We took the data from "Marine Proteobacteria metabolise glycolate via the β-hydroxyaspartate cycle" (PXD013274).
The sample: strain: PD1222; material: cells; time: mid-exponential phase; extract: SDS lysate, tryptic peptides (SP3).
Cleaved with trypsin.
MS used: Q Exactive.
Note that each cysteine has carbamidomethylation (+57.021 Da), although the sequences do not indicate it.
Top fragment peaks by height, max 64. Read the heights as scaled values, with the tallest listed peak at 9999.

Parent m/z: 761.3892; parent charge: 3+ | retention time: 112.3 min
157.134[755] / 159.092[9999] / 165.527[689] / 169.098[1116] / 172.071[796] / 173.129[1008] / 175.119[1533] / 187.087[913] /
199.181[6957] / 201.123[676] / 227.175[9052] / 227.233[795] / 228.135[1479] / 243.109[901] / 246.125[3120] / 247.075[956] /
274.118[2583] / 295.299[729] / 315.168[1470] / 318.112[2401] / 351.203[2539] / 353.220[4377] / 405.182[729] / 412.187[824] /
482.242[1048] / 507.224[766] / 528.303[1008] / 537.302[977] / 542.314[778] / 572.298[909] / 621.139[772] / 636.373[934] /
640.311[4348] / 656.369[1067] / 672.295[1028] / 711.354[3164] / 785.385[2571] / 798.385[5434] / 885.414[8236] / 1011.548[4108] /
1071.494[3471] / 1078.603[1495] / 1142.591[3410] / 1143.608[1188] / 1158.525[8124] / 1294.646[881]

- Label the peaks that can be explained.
  - 351.203: y3
- 482.242: y4
- 640.311: y6
- 711.354: y7
- 798.385: y8
- 885.414: y9
- 1071.494: y10
- 1158.525: y11
- 227.175: b2
- 542.314: b5
- 1011.548: b10
- 199.181: a2
- 172.071: internal GN
- 173.129: internal IS-CO
- 201.123: internal IS
- 228.135: internal VQ
- 243.109: internal GNA
- 246.125: internal SW-CO
- 274.118: internal SW
- 159.092: imm W

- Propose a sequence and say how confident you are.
  - ILISDVQGNAISWSSAGTMGFK - firm

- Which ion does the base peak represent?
  The signal at m/z 159.092 is annotated imm W: the immonium ion of tryptophan.

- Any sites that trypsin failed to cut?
  Zero.